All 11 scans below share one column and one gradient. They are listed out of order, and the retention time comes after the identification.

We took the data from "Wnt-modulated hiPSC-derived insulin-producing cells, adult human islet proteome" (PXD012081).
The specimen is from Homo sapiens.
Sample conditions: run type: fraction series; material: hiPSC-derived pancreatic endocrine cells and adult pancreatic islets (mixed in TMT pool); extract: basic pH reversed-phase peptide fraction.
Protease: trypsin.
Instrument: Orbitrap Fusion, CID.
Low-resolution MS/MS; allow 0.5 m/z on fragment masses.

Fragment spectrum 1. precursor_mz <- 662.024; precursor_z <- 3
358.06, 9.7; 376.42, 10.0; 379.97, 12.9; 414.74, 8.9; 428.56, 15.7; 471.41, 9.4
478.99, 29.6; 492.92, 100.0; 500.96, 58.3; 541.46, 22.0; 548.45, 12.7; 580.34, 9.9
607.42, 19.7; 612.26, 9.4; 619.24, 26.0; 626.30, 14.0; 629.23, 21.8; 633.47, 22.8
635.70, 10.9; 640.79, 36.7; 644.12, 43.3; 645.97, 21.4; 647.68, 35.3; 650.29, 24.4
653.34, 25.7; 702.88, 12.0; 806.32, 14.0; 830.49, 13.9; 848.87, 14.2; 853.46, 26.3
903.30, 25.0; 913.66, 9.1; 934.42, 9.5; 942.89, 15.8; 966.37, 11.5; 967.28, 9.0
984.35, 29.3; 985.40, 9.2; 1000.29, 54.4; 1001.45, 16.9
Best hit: (tmt)-RFQPPEPPSSWTGIR - near certain
Fragment ions:
806.32 y7
903.30 y8
1000.29 y9
500.96 y9++
984.35 b6
492.92 b6++
541.46 b7++
633.47 b9++
848.87 b13++
966.37 b6-H2O
358.06 a1
967.28 b6-H2O iso1
985.40 b6 iso1
1001.45 y9 iso1
RT: 91.9 min

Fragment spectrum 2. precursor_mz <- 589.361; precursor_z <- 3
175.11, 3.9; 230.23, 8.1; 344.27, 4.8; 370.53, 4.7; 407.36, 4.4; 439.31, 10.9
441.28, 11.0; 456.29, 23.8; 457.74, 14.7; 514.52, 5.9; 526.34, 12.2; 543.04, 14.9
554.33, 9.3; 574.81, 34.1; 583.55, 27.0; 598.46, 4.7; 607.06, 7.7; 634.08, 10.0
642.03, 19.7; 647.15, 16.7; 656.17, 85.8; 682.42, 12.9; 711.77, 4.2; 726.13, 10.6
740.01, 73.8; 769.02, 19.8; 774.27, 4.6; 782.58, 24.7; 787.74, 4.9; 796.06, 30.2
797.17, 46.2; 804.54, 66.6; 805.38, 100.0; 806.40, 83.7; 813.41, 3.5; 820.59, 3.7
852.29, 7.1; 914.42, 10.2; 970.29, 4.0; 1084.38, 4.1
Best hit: (tmt)-RPAQGK(tmt)RQNPR - near certain
Fragment ions:
175.11 y1
543.04 y7++
607.06 y8++
554.33 b3
682.42 b4
370.53 b5++
526.34 a3
583.55 precursor-H2O+++
RT: 65.3 min

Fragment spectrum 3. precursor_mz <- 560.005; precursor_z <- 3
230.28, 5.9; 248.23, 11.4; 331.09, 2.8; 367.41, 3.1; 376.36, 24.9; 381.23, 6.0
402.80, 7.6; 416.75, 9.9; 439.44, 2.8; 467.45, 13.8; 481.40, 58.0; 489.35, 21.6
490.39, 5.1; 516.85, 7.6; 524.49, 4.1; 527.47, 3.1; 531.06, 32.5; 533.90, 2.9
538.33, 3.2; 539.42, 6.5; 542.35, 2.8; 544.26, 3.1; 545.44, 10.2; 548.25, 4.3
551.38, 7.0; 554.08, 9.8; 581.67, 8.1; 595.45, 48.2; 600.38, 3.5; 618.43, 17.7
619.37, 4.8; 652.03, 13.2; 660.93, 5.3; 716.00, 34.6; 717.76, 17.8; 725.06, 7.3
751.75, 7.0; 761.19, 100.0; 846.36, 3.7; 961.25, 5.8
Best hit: (tmt)-TK(tmt)GSENNLK(tmt) - very likely
Fragment ions:
376.36 y1
489.35 y2
846.36 y5
467.45 y6++
331.09 b1
416.75 b4++
481.40 b5++
538.33 b6++
595.45 b7++
652.03 b8++
717.76 y4 or a3
554.08 precursor-H2O+++
490.39 y2 iso1
RT: 36.1 min

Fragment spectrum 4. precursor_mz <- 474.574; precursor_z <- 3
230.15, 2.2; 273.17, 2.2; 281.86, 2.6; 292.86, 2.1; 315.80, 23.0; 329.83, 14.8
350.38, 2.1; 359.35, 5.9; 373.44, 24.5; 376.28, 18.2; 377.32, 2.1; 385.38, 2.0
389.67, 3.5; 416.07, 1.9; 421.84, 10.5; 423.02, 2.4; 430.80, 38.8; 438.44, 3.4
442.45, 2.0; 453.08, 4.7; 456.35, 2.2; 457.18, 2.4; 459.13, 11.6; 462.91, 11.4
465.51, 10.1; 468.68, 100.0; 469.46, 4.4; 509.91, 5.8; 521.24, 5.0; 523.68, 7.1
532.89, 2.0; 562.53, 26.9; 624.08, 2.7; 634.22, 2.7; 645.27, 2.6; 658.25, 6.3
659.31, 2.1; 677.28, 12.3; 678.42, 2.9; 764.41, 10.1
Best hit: (tmt)-MC(cam)HSDWK(tmt) - near certain
Fragment ions:
376.28 y1
562.53 y2
677.28 y3
764.41 y4
521.24 b2
658.25 b3
329.83 b3++
373.44 b4++
430.80 b5++
523.68 b6++
421.84 b5-H2O++
468.68 precursor-H2O+++
377.32 y1 iso1
678.42 y3 iso1
RT: 27.1 min

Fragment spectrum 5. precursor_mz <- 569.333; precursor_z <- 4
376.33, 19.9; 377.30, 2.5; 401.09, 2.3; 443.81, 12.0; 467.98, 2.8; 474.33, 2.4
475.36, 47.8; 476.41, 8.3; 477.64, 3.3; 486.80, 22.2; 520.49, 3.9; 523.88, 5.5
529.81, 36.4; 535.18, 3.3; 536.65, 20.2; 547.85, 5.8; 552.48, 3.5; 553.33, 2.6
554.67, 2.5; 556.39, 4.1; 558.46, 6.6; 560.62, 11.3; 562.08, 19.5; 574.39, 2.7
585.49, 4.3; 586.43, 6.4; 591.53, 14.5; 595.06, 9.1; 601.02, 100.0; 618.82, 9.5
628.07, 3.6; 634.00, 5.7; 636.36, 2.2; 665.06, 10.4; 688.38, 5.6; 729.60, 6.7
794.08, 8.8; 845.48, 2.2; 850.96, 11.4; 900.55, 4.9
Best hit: (tmt)-K(tmt)SFLHEQEENVVK(tmt) - near certain
Fragment ions:
376.33 y1
475.36 y2
574.39 y3
688.38 y4
536.65 b5++
601.02 b6++
665.06 b7++
443.81 b7+++
729.60 b8++
486.80 b8+++
794.08 b9++
529.81 b9+++
850.96 b10++
900.55 b11++
556.39 y3-H2O
377.30 y1 iso1
476.41 y2 iso1
RT: 45.1 min

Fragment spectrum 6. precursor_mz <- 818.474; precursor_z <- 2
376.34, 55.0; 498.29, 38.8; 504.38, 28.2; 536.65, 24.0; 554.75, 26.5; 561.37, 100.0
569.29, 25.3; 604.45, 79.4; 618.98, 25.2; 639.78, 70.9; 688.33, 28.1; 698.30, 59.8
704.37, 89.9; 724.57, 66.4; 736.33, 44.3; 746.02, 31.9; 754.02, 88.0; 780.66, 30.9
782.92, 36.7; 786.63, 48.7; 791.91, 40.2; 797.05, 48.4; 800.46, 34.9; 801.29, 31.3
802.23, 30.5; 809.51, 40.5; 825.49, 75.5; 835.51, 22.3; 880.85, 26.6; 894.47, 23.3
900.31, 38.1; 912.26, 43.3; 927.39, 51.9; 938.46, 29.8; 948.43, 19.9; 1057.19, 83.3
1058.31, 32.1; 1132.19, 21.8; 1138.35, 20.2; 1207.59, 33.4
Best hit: (tmt)-ELSELVSIC(cam)K(tmt) - near certain
Fragment ions:
376.34 y1
736.33 y4
835.51 y5
948.43 y6
688.33 b4
900.31 b6
809.51 precursor-H2O++
RT: 125.1 min

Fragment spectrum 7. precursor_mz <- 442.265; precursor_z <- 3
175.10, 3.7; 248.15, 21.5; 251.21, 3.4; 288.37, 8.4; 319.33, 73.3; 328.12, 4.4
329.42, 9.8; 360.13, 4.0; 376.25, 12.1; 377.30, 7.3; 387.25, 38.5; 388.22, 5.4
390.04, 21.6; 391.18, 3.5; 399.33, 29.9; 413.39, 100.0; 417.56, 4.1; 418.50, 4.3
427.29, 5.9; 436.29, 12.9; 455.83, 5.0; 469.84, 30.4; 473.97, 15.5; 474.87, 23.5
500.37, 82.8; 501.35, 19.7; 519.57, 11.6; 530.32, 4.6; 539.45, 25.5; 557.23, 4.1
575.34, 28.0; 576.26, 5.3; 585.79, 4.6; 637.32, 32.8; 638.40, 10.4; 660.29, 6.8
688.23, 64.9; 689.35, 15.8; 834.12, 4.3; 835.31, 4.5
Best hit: (tmt)-M(ox)LFIRMLR - near certain
Fragment ions:
175.10 y1
575.34 y4
688.23 y5
835.31 y6
418.50 y6++
474.87 y7++
637.32 b3
319.33 b3++
519.57 b6++
288.37 y4++ or y2
436.29 precursor-H2O+++
576.26 y4 iso1
638.40 b3 iso1
689.35 y5 iso1
RT: 48.9 min

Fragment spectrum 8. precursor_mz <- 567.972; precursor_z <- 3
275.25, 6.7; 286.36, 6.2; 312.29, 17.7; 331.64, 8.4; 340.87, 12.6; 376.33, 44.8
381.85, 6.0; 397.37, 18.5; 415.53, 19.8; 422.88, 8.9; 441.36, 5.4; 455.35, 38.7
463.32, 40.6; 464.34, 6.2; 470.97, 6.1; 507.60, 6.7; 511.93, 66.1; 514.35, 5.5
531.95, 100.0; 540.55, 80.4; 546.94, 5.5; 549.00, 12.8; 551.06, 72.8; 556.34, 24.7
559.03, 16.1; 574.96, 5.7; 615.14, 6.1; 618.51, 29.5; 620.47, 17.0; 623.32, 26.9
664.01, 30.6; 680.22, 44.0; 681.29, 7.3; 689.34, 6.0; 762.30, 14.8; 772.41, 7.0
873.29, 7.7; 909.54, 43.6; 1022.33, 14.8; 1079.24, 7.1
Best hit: (tmt)-QQEFFLGC(cam)SK(tmt) - near certain
Fragment ions:
376.33 y1
463.32 y2
623.32 y3
312.29 y3++
680.22 y4
340.87 y4++
397.37 y5++
470.97 y6++
615.14 b3
762.30 b4
909.54 b5
455.35 b5++
1022.33 b6
511.93 b6++
540.55 b7++
620.47 b8++
664.01 b9++
464.34 y2 iso1
681.29 y4 iso1
RT: 74.3 min

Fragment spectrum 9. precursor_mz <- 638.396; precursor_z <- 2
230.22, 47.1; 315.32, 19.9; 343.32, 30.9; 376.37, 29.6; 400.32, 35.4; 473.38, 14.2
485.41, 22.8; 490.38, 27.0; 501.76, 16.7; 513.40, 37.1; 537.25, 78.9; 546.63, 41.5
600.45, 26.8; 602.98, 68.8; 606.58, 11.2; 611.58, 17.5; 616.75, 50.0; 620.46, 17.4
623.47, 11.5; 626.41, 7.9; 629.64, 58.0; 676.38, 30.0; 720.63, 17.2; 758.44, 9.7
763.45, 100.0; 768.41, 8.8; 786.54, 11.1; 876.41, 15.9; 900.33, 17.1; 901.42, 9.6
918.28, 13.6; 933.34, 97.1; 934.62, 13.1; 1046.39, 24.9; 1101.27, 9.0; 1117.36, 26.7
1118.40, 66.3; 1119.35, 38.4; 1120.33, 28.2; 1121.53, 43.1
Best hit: (tmt)-IGISWNK(tmt) - near certain
Fragment ions:
376.37 y1
490.38 y2
676.38 y3
763.45 y4
876.41 y5
343.32 b1
400.32 b2
513.40 b3
600.45 b4
786.54 b5
473.38 y2-NH3
768.41 b5-H2O
315.32 a1
485.41 a3
629.64 precursor-H2O++
RT: 89.3 min

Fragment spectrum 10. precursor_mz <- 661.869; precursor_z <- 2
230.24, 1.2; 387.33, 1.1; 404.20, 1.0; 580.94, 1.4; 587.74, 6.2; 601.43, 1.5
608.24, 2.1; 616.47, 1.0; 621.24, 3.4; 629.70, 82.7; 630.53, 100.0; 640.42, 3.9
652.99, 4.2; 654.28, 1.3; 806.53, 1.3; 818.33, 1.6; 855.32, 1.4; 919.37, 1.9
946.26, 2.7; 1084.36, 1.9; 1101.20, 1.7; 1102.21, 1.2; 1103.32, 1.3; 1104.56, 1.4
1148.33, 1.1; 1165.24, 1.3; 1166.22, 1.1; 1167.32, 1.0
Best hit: (tmt)-M(ox)QSTLISAAR - near certain
Fragment ions:
630.53 y6
946.26 y9
652.99 precursor-H2O++
RT: 27.6 min

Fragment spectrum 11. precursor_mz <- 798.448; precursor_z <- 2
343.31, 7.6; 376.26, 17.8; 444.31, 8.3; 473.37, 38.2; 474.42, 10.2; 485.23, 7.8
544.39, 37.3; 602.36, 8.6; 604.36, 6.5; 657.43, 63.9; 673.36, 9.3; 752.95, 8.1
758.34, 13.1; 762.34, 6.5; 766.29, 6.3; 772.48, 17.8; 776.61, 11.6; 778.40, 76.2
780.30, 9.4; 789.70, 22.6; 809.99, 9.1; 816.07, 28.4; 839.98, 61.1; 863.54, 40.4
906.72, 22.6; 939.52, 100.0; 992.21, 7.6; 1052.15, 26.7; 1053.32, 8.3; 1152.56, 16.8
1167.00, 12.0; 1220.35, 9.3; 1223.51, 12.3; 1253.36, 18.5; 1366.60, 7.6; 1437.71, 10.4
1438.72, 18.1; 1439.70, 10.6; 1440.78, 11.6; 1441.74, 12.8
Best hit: (tmt)-ITC(cam)GYDLPAK(tmt) - near certain
Fragment ions:
376.26 y1
544.39 y3
657.43 y4
772.48 y5
1152.56 y8
343.31 b1
444.31 b2
604.36 b3
939.52 b6
789.70 precursor-H2O++
RT: 76.1 min